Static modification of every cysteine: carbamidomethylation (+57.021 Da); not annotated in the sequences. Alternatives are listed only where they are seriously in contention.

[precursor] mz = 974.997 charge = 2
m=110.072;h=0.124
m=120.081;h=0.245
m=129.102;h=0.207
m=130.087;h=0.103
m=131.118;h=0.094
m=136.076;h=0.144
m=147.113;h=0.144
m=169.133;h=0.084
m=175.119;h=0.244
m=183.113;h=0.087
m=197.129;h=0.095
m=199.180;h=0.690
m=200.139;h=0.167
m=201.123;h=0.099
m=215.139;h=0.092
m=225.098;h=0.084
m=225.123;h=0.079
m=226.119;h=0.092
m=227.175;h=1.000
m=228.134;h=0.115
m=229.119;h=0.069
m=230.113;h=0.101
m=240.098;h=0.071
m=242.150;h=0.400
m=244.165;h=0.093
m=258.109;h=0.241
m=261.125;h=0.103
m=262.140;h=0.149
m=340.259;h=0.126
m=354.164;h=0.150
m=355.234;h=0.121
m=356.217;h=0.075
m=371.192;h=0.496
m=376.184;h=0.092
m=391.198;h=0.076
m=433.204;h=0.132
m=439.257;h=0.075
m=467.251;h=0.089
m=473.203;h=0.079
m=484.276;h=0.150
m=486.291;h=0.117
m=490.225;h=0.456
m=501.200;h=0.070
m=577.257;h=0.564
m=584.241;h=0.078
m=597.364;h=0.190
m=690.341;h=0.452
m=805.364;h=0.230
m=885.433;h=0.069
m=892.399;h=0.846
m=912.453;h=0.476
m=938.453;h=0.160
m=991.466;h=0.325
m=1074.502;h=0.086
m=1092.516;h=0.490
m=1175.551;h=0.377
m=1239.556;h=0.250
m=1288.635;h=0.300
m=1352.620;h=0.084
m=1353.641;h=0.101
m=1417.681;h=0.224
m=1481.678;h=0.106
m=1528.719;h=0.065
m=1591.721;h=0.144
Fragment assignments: 147.113 y1 +K, 262.140 y2 +D, 376.184 y3 +N, 433.204 y4 +G, 490.225 y5 +G, 577.257 y6 +S, 690.341 y7 +L, 805.364 y8 +D, 892.399 y9 +S, 991.466 y10 +V, 1092.516 y11 +T, 1239.556 y12 +M[+15.9949], 1481.678 y14 +EL, 227.175 b2 +LL, 340.259 b3 +I, 597.364 b5 +QE, 129.102 y1-H2O, 130.087 y1-NH3, 473.203 y5-NH3, 1074.502 y11-H2O, 1175.551 y12-CH4SO, 1288.635 y13-CH4SO, 1417.681 y14-CH4SO, 1591.721 y15-H2O, 199.180 a2, 183.113 TV-H2O internal, 201.123 TV internal, 229.119 DL internal, 230.113 QE-CO internal, 240.098 QE-H2O internal, 242.150 IQ internal, 258.109 QE internal, 261.125 LM[+15.9949] internal, 355.234 LIQ internal, 371.192 IQE internal, 484.276 LIQE internal
Peptide: LLIQELM[+15.9949]TVSDLSGGNDK, probability 0.99
Formula: C82H141N21O31S | Calculated mass: 1947.9823 Da | Matched intensity: 74% | Bond coverage: 16 of 17 | Protein: SFRICE_010962 (SFRICE_010962, A0A2H1WBK0) | Residues: 445-462 | Organism: Spodoptera frugiperda | Precursor neutral mass: 1947.979 Da | Residues whose order the peaks leave open: none

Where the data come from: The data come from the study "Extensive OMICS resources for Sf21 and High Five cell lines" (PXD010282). Organisms in this study: Spodoptera frugiperda and Trichoplusia ni. Proteins were subjected to digestion with trypsin. Where isotope peaks gave a fragment's charge, it was converted to its singly charged m/z.